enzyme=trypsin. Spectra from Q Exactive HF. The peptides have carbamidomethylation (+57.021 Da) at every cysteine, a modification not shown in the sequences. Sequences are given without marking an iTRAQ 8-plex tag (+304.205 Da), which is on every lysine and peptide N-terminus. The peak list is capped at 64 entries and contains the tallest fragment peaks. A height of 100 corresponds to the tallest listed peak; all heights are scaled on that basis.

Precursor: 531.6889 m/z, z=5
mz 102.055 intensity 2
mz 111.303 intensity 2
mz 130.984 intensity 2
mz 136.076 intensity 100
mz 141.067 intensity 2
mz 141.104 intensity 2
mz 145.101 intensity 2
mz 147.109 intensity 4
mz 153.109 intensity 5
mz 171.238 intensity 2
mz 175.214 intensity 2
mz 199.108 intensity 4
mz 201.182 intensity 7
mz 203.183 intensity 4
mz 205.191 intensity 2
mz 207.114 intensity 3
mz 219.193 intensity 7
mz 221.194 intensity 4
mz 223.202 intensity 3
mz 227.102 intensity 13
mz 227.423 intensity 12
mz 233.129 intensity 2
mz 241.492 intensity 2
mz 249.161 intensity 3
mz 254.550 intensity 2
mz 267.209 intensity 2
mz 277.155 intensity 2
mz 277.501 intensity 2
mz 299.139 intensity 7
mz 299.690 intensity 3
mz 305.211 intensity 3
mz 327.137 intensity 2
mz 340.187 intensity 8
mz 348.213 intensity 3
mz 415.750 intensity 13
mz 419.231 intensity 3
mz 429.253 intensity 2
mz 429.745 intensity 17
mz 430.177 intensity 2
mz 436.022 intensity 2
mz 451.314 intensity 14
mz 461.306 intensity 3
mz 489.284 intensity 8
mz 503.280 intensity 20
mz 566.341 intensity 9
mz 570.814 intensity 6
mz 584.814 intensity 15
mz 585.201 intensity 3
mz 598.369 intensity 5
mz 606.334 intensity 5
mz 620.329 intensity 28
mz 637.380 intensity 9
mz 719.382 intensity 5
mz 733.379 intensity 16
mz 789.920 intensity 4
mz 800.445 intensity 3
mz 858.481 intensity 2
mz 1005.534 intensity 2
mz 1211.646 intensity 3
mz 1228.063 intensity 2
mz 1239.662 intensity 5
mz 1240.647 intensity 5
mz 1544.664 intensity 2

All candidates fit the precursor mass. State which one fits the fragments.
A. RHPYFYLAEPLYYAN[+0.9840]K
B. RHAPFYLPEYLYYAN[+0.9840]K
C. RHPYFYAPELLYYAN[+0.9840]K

Best fit: C
Series b and y, matched ions: 13 for A, 11 for B and 16 for C.

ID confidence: 0.99
Fragment matches: Imm-Y (136.076) | b7(2+) (620.329) | b5(2+) (503.280) | b4(2+) (429.745) | b9(2+) (733.379) | b6(2+) (584.814) | y1 (451.314) | int PE (227.102) | y3 (637.380) | y2 (566.341) | int PEL (340.187) | b7 (1239.662) | b2 (598.369) | int PE-28 (199.108) | b10(2+) (789.920) | b1 (461.306) | int LY-28 (249.161) | y4 (800.445) | b2(2+) (299.690) | b3(2+) (348.213) | whole tag (305.211) | Imm-E (102.055) | int LY (277.155) | b4 (858.481)